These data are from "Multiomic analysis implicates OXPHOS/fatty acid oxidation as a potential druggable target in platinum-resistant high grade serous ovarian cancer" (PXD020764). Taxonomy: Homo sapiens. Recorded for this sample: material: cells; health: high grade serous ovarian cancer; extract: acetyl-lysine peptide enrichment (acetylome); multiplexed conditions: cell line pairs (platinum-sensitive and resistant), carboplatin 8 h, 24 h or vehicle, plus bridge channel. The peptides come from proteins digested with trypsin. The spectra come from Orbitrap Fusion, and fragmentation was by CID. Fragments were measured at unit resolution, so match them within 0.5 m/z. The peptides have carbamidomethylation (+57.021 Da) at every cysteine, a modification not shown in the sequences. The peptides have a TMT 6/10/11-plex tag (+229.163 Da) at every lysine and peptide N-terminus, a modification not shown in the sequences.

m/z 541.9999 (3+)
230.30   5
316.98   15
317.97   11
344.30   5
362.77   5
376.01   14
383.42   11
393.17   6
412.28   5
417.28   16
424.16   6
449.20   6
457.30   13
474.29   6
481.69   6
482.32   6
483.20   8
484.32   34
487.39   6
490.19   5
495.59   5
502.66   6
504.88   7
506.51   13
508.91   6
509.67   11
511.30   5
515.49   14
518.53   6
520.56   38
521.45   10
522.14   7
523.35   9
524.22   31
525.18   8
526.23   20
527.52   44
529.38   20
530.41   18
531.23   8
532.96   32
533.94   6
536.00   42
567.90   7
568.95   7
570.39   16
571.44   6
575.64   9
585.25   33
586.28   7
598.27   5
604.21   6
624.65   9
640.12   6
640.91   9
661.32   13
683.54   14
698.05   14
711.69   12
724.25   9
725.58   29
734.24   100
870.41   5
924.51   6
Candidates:
- NLIITVRPANQR	0.99
Modified residues: only the fixed ones
Molecular formula: C68[13C]4H127N22[15N]O19
Theoretical neutral mass: 1622.9783 Da
Mass error: -0.3 ppm
Explained intensity: 33%
Source protein: Partitioning defective 6 homolog beta (PARD6B, Q9BYG5)
Residues: 241-252
Residues the ladder does not order: T5-R7
Peak identities: 417.28 y3 | 585.25 y5 | 527.52 y9^2 | 640.91 y11^2 | 344.30 b1 | 457.30 b2 | 570.39 b3 | 683.54 b4 | 520.56 b7^2 | 568.95 b8^2 | 661.32 b10^2 | 725.58 b11^2 | 536.00 precursor-H2O^3 | 571.44 b3+i | 586.28 y5+i